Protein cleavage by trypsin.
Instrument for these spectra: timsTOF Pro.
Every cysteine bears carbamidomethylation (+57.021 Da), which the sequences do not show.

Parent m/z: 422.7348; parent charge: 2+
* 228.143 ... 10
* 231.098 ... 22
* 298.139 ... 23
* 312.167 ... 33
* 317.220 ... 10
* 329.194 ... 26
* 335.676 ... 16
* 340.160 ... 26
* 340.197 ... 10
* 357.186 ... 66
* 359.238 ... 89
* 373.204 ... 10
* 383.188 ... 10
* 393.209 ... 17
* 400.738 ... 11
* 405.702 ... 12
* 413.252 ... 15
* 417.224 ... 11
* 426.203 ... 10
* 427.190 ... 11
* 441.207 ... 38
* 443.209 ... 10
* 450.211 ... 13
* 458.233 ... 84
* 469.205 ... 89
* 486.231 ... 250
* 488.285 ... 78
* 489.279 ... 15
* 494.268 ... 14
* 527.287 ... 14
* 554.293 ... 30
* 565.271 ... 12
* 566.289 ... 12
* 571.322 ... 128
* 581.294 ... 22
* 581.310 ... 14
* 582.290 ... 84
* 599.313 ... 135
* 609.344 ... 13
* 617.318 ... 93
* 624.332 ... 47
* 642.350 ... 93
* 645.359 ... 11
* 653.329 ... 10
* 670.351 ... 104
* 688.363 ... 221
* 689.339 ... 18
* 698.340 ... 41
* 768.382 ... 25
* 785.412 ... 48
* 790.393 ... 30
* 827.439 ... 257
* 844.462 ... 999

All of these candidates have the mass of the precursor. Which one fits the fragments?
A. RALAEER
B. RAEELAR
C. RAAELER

RAEELAR, choice B.

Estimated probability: 0.99
Fragment annotation:
| m/z | ion |
|---|---|
| 228.143 | b2 |
| 329.194 | a3 |
| 335.676 | b6^2+ |
| 340.160 | b3-NH3 |
| 357.186 | b3 |
| 359.238 | y3 |
| 443.209 | int(AEEL) |
| 458.233 | a4 |
| 469.205 | b4-NH3 |
| 486.231 | b4 |
| 488.285 | y4 |
| 581.310 | b5-H2O |
| 582.290 | b5-NH3 |
| 599.313 | b5 |
| 617.318 | y5 |
| 642.350 | a6 |
| 653.329 | b6-NH3 |
| 670.351 | b6 |
| 688.363 | y6 |
| 844.462 | prec |